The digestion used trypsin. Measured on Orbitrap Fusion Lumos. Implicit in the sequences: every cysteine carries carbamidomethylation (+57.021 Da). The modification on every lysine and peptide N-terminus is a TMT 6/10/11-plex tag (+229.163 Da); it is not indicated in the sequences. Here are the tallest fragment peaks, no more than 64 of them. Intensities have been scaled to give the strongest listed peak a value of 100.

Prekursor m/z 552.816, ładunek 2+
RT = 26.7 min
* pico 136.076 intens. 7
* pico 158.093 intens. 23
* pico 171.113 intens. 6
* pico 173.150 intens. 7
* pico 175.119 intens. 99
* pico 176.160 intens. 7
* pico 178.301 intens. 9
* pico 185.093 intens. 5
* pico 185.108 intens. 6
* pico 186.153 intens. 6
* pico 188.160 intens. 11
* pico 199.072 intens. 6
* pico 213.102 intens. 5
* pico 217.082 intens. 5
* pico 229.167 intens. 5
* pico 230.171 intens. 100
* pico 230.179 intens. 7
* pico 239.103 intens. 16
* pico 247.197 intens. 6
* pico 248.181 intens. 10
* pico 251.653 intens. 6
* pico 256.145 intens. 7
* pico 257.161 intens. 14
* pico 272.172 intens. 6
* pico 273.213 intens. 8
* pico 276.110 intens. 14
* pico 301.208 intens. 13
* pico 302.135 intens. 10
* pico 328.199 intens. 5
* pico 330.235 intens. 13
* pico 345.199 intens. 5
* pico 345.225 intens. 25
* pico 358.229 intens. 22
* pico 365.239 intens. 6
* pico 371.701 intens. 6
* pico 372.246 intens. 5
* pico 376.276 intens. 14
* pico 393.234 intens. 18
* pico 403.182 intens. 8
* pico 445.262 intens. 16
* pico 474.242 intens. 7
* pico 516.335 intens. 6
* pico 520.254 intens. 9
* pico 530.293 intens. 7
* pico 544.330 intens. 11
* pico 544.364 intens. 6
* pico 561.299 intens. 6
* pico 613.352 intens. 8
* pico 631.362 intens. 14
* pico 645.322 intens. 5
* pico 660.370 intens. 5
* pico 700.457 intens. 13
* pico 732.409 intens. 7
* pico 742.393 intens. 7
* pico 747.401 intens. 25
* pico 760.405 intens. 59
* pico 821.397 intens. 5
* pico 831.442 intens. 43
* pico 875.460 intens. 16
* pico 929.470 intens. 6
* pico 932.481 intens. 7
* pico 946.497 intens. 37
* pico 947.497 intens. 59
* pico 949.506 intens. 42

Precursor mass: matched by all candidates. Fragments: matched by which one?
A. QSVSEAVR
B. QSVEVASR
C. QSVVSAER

A
Matching b and y ions: 11 for A, 7 for B and 7 for C.

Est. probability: 0.99
Explained peaks: y1-NH3 158.093 | internal AV 171.113 | y1 175.119 | internal SE-H2O 199.072 | internal SE 217.082 | cleaved tag 230.171 | y2-NH3 257.161 | y3-NH3 328.199 | a1 330.235 | y3 345.225 | b1 358.229 | internal SVSE 403.182 | b2 445.262 | a3 516.335 | b3 544.330 | y5 561.299 | b4-H2O 613.352 | b4 631.362 | y6 660.370 | a5 732.409 | b5-H2O 742.393 | y7 747.401 | b5 760.405 | b6 831.442